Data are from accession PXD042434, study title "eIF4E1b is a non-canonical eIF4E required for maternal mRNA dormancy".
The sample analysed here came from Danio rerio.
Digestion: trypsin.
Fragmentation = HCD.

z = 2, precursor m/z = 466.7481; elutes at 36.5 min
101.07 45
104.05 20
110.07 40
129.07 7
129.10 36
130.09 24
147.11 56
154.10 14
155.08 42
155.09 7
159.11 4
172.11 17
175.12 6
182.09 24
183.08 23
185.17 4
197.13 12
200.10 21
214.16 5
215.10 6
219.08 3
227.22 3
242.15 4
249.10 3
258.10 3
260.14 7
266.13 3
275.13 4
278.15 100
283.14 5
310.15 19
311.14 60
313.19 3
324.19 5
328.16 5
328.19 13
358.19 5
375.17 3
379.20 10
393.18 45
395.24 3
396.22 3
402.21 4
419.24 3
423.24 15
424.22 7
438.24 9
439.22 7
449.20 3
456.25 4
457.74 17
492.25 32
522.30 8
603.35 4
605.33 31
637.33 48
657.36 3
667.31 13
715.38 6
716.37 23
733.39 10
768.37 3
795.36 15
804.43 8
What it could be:
1. QAQLVDMK 0.99
Modified residues: none; Elemental formula: C39H69N11O13S; Mass error: +2.1 ppm; Matched intensity: 76%; Backbone bonds with an ion: 7 of 7; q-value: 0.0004; Observed mass: 931.482 Da
Fragment ions: y2 278.15, b3-NH3 311.14, y1 147.11, b6-H2O 637.33, y3 393.18, a1 101.07, y1-H2O 129.10, y4 492.25, y5 605.33, y1-NH3 130.09, b2-H2O 182.09, b2-NH3 183.08, y6-NH3 716.37, b2 200.10, immonium M 104.05, b3-H2O 310.15, p-H2O²⁺ 457.74, a2 172.11, b4-H2O 423.24, internal LVD 328.19, y6 733.39, y7 804.43, b5-H2O 522.30, y2-H2O 260.14, b4-NH3 424.22, y6-H2O 715.38, internal VD 215.10, y6-H2O²⁺ 358.19, b3 328.16, internal QL-CO 214.16, internal QLVD 456.25, internal QL 242.15, y3-H2O 375.17, internal AQL 313.19, b7-H2O 768.37